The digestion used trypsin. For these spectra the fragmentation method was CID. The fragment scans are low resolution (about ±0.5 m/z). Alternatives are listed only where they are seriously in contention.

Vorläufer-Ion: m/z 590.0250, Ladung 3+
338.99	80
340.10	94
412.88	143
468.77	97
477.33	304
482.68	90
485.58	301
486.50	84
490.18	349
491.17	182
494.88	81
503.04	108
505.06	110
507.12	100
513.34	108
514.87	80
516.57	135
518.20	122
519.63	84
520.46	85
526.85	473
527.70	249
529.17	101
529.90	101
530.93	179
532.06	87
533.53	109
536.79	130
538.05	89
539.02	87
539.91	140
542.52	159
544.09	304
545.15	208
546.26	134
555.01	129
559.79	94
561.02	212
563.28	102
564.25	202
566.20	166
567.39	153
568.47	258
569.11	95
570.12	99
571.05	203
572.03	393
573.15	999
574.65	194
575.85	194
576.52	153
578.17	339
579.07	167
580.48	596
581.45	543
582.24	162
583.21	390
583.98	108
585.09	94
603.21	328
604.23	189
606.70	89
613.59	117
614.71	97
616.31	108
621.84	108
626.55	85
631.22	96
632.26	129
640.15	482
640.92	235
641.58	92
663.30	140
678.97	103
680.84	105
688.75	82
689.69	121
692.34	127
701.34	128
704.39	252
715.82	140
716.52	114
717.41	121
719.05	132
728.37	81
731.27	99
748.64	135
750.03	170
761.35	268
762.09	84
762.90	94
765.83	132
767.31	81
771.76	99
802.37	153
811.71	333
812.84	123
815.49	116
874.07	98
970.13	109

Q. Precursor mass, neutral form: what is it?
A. First m/z − 1.00728, then × 3: 1767.053 Da.

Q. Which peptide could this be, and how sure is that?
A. ATVRPSVLEVLLEITK - 99%

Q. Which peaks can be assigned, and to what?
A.
640.15,b12++
526.85,b10++
583.21,b11++
490.18,y4
811.71,b15++
603.21,y5
477.33,b9++
704.39,b13++
412.88,b8++
815.49,y7
716.52,y6

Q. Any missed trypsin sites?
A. Missed cleavages: none.

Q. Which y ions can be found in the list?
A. y4, y5, y6 and y7.